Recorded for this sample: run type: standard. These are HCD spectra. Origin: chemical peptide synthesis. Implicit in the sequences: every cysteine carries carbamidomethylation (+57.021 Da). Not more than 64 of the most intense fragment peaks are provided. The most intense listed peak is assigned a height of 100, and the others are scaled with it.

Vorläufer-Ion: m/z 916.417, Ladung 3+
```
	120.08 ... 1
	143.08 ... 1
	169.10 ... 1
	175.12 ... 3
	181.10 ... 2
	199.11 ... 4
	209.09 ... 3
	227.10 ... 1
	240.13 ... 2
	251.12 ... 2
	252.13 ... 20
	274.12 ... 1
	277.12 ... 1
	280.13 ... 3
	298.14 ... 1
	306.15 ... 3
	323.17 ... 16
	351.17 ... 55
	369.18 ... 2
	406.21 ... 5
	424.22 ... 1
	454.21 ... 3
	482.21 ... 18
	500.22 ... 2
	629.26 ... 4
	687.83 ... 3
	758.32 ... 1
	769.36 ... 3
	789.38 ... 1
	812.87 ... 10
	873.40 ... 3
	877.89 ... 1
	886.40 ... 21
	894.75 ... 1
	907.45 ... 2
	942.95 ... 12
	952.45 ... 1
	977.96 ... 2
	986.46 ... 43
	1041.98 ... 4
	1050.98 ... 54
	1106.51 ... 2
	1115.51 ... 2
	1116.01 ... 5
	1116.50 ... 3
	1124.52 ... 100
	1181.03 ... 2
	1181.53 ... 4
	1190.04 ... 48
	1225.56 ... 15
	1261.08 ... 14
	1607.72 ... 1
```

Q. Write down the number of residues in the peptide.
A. The peptide is 22 residues long.

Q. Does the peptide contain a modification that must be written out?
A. Nope.

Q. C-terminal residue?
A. Arginine [R].

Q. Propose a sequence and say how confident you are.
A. EPAAMFESLFSYYNQYCPAFRR
Confidence in the match: 99%

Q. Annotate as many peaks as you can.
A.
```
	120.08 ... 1 immonium F
	143.08 ... 1 AA internal
	169.10 ... 1 PA internal
	175.12 ... 3 y1
	181.10 ... 2 none
	199.11 ... 4 a2
	209.09 ... 3 b2-H2O
	227.10 ... 1 b2
	240.13 ... 2 PAA internal
	251.12 ... 2 none
	252.13 ... 20 none
	274.12 ... 1 AAM internal
	277.12 ... 1 FE internal
	280.13 ... 3 b3-H2O
	298.14 ... 1 b3
	306.15 ... 3 none
	323.17 ... 16 none
	351.17 ... 55 b4-H2O
	369.18 ... 2 b4
	406.21 ... 5 none
	424.22 ... 1 none
	454.21 ... 3 none
	482.21 ... 18 b5-H2O
	500.22 ... 2 b5
	629.26 ... 4 none
	687.83 ... 3 y10^2+
	758.32 ... 1 b7-H2O
	769.36 ... 3 y11^2+
	789.38 ... 1 y6-NH3
	812.87 ... 10 y12^2+
	873.40 ... 3 y21^3+
	877.89 ... 1 y13-NH3^2+
	886.40 ... 21 y13^2+
	894.75 ... 1 none
	907.45 ... 2 none
	942.95 ... 12 y14^2+
	952.45 ... 1 y7-NH3
	977.96 ... 2 none
	986.46 ... 43 y15^2+
	1041.98 ... 4 y16-H2O^2+
	1050.98 ... 54 y16^2+
	1106.51 ... 2 none
	1115.51 ... 2 y17-H2O^2+
	1116.01 ... 5 y17-NH3^2+
	1116.50 ... 3 none
	1124.52 ... 100 y17^2+
	1181.03 ... 2 y18-H2O^2+
	1181.53 ... 4 y18-NH3^2+
	1190.04 ... 48 y18^2+
	1225.56 ... 15 y19^2+
	1261.08 ... 14 y20^2+
	1607.72 ... 1 y12-NH3
```